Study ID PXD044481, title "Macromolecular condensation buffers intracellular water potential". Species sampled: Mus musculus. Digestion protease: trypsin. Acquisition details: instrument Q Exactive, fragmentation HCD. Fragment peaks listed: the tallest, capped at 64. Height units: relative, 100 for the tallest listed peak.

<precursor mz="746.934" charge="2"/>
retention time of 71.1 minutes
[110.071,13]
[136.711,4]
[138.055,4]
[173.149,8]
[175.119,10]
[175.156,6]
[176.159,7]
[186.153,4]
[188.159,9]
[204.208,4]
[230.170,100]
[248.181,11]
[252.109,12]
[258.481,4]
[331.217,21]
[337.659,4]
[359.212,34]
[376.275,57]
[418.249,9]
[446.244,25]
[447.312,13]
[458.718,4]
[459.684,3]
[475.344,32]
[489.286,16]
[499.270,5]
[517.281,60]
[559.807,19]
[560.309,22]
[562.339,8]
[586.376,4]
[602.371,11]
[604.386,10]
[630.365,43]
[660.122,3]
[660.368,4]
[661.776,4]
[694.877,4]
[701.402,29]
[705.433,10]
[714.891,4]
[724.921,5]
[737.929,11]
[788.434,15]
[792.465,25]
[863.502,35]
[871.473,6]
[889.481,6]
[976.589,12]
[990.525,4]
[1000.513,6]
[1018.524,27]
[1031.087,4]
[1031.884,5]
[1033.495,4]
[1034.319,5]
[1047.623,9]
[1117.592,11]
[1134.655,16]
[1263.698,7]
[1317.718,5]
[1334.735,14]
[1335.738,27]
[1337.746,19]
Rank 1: (tmt)-ESAIASTEVK(tmt)
How sure: 0.99
Formula: C59[13C]8H115N13[15N]2O22 | Theoretical neutral mass: 1491.8550 Da | Bond coverage: 9 of 9 | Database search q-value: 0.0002 | Precursor neutral mass: 1491.853 Da | Order not shown by the fragments: none
Annotation: 230.170 is intact tag | 331.217 is a(1)+ | 359.212 is b(1)+ | 376.275 is y(1)+ | 418.249 is a(2)+ | 446.244 is b(2)+ | 475.344 is y(2)+ | 489.286 is a(3)+ | 499.270 is b(3)-H2O+ | 517.281 is b(3)+ | 586.376 is y(3)-H2O+ | 602.371 is a(4)+ | 604.386 is y(3)+ | 630.365 is b(4)+ | 701.402 is b(5)+ | 705.433 is y(4)+ | 737.929 is p-H2O++ | 788.434 is b(6)+ | 792.465 is y(5)+ | 863.502 is y(6)+ | 871.473 is b(7)-H2O+ | 889.481 is b(7)+ | 976.589 is y(7)+ | 990.525 is a(8)+ | 1000.513 is b(8)-H2O+ | 1018.524 is b(8)+ | 1047.623 is y(8)+ | 1117.592 is b(9)+ | 1134.655 is y(9)+